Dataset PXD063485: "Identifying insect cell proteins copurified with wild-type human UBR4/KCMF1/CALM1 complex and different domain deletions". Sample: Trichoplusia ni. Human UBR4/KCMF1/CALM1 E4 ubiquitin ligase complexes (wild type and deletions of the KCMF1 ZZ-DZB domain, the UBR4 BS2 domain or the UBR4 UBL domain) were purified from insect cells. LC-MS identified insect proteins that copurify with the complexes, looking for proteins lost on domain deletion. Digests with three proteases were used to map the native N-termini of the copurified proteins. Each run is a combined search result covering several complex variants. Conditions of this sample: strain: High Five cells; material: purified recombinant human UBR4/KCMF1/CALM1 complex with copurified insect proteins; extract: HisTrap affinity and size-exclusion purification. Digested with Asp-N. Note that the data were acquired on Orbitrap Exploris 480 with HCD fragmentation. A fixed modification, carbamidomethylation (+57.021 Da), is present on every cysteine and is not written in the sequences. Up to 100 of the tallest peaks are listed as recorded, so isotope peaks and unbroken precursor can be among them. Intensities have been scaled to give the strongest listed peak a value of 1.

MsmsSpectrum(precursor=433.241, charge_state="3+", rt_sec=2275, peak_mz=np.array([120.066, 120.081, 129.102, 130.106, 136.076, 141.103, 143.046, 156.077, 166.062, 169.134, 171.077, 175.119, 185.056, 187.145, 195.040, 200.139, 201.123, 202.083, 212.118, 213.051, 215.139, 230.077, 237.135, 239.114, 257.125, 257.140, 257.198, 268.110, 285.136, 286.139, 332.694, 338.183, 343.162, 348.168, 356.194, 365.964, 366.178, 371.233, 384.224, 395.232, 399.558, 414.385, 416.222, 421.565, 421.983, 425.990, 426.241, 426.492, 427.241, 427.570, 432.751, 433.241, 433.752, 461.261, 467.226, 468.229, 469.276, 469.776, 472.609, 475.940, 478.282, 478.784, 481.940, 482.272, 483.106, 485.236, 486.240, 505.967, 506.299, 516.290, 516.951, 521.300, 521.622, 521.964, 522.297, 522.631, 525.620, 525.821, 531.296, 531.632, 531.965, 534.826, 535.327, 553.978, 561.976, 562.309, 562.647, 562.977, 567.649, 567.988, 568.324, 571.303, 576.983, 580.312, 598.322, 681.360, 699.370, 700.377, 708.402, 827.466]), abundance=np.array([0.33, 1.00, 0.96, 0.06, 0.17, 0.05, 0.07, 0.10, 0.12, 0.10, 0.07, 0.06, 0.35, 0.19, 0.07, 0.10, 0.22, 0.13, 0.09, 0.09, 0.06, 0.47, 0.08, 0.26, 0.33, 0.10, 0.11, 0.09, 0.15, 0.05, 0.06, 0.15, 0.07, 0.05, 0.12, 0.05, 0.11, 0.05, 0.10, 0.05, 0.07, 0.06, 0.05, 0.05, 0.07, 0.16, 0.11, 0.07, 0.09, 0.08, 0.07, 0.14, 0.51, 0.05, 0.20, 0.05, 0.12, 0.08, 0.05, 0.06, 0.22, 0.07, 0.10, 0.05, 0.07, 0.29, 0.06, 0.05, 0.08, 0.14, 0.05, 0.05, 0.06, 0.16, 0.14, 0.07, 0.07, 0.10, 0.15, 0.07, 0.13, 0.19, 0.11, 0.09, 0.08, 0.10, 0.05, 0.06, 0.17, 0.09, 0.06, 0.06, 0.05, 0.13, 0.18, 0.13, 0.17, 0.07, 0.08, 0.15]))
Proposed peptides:
* DNIKKTIEVHT | confident, 99%
Modified residues: none
Monoisotopic mass: 1296.7038 Da
Share of listed intensity explained: 36%
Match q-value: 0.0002
Organism: Trichoplusia ni
Assigned peaks: 120.066: y1; 257.125: y2; 356.194: y3; 485.236: y4; 598.322: y5; 699.370: y6; 827.466: y7; 478.282: y8(2+); 534.826: y9(2+); 230.077: b2; 343.162: b3; 521.300: b9(2+); 239.114: y2-18; 338.183: y3-18; 467.226: y4-18; 580.312: y5-18; 681.360: y6-18; 469.276: y8-18(2+); 525.821: y9-18(2+); 213.051: b2-17; 202.083: a2; 427.570: prec-17(3+); 433.241: prec(3+); 348.168: int. EVH-18; 366.178: int. EVH; 468.229: y4-18 M+1; 469.776: y8-18(2+) M+1; 478.784: y8(2+) M+1; 486.240: y4 M+1; 535.327: y9(2+) M+1; 700.377: y6 M+1